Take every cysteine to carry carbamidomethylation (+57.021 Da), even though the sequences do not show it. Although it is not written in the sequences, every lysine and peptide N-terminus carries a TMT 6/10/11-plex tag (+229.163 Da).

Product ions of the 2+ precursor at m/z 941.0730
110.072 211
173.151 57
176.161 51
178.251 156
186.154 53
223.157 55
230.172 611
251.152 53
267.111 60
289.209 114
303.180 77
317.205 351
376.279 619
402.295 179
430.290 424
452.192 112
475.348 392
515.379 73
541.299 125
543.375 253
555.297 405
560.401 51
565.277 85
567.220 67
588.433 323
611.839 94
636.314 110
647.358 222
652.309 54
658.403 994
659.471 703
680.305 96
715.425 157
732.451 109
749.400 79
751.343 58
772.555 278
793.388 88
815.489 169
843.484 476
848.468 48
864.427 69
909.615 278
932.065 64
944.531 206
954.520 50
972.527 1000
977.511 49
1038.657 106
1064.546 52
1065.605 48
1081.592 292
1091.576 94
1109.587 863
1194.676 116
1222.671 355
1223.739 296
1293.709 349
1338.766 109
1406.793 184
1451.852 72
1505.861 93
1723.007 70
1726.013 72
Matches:
1) SLLDGQEHIALVK (secure)
Mods: only the fixed ones | Precursor mass error: +9.4 ppm | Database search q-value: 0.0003 | Protein: Riboflavin biosynthesis protein RibBA (ribBA, B8FXB5) | Residues: 229-241 | Measured neutral mass: 1880.131 Da
Peaks accounted for:
m/z 110.072: H immonium
m/z 223.157: HI-28 internal
m/z 230.172: intact tag
m/z 251.152: HI internal
m/z 267.111: EH internal
m/z 289.209: a1
m/z 317.205: b1
m/z 376.279: y1
m/z 402.295: a2
m/z 430.290: b2
m/z 452.192: GQEH internal
m/z 475.348: y2
m/z 515.379: a3
m/z 543.375: b3
m/z 555.297: b8^2
m/z 588.433: y3
m/z 611.839: b9^2
m/z 647.358: b10^2
m/z 658.403: b4
m/z 659.471: y4
m/z 715.425: b5
m/z 772.555: y5
m/z 815.489: a6
m/z 843.484: b6
m/z 909.615: y6
m/z 932.065: prec-18^2
m/z 944.531: a7
m/z 954.520: b7-18
m/z 972.527: b7
m/z 1038.657: y7
m/z 1081.592: a8
m/z 1091.576: b8-18
m/z 1109.587: b8
m/z 1194.676: a9
m/z 1222.671: b9
m/z 1223.739: y9
m/z 1293.709: b10
m/z 1338.766: y10
m/z 1406.793: b11
m/z 1451.852: y11
m/z 1505.861: b12

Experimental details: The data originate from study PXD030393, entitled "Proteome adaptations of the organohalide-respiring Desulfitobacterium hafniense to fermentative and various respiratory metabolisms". Derived from Desulfitobacterium hafniense DCB-2. Experimental condition: strain: DCB-2; material: cells; extract: OFF-Gel peptide fraction; fraction: 05. The peptides come from proteins digested with trypsin. Data were collected with HCD fragmentation on Orbitrap Fusion Lumos.